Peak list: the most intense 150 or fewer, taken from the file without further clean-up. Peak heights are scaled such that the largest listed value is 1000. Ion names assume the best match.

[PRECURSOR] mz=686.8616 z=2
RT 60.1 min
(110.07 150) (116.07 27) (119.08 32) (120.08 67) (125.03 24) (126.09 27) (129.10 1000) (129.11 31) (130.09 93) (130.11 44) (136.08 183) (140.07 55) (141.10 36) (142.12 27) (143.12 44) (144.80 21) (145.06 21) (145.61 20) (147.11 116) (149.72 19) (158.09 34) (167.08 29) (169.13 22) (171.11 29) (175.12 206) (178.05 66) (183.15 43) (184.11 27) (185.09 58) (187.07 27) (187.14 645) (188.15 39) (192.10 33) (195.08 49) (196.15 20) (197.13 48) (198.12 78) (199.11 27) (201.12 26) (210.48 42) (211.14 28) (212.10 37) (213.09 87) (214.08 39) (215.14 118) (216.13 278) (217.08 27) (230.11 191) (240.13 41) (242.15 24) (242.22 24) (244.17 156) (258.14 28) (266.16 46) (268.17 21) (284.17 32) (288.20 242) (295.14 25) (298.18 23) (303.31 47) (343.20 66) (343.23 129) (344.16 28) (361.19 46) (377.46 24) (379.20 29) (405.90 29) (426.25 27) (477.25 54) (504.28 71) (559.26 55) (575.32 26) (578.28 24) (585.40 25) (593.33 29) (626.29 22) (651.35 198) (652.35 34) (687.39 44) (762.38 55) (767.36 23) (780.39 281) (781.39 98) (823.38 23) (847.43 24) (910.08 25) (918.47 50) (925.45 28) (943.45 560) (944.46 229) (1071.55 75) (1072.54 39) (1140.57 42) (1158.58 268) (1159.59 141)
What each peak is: y1 at 175.12; y2 at 288.20; y4 at 504.28; y5 at 651.35; y6 at 780.39; y7 at 943.45; y8 at 1071.55; y9 at 1158.58; b2 at 215.14; b5 at 593.33; y1-NH3 at 158.09; y6-H2O at 762.38; y7-H2O at 925.45; y9-H2O at 1140.57; b2-H2O at 197.13; b5-H2O at 575.32; a2 at 187.14; int(SK-H2O) at 198.12; int(LS) at 201.12; int(SK) at 216.13; int(SE) at 217.08; int(SKY-H2O) at 361.19; int(SKY) at 379.20; imm F at 120.08; imm Y at 136.08; a2 iso1 at 188.15; y5 iso1 at 652.35; y6 iso1 at 781.39; y7 iso1 at 944.46; y8 iso1 at 1072.54; y9 iso1 at 1159.59
Leading candidate: TLSKYEFSEIR 99%
Modifications: none
Precursor error: +3.8 ppm
Share of listed intensity explained: 53%
Cleavages seen: 8 of 10
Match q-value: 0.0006
From protein: Protein disulfide isomerase Creld2 (Creld2, Q9CYA0)
Organism: Mus musculus
Precursor neutral mass: 1371.709 Da
Order not fixed by the main ion series: T1-L2, S8-E9

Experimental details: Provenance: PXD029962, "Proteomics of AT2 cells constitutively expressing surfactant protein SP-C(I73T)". Species: Mus musculus. The sample: strain: C57BL/6J; material: isolated lung alveolar type 2 cells; genotype: Sftpc I73T knock-in (I73T/CreERT). The protease here was trypsin. The instrument in this experiment was Q Exactive HF; ions were fragmented by HCD.